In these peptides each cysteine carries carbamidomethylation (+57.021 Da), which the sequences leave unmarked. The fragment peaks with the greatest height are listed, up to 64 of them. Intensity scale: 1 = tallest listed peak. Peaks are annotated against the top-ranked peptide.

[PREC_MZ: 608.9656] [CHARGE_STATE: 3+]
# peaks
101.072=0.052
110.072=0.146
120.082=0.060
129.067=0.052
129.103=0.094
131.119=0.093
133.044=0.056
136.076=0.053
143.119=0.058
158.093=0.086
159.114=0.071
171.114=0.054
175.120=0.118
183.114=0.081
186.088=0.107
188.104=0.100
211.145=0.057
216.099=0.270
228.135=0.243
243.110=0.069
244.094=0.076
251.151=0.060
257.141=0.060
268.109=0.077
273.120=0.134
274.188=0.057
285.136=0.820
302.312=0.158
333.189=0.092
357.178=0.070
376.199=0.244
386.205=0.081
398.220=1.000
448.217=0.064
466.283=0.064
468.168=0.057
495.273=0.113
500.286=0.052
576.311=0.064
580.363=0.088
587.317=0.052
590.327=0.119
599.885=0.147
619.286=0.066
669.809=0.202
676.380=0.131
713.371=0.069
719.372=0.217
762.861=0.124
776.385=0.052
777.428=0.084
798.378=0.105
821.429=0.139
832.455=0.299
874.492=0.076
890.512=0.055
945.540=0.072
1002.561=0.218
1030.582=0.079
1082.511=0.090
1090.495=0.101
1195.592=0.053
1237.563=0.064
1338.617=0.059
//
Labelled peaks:
imm H: 110.072
imm C(cam): 133.044
y1-NH3: 158.093
y1: 175.120
y2: 274.188
y3-NH3: 386.205
y4: 500.286
y5: 587.317
y13(2+): 776.385
y7: 821.429
y9: 1082.511
y10: 1195.592
Best hit: ICNEILTCPHSPEVR
ID confidence: 90%
Formula: C76H125N23O25S2 | Theoretical neutral mass: 1823.8658 Da | Intensity explained: 12% | Bonds covered: 8 of 14 | Species: Bos taurus

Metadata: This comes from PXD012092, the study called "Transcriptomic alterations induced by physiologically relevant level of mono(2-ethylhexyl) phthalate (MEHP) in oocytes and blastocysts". This one is from Bos taurus. Recorded for this sample: material: in vitro matured oocytes (pool of 200). Digestion was done with trypsin. Data acquired on Q Exactive.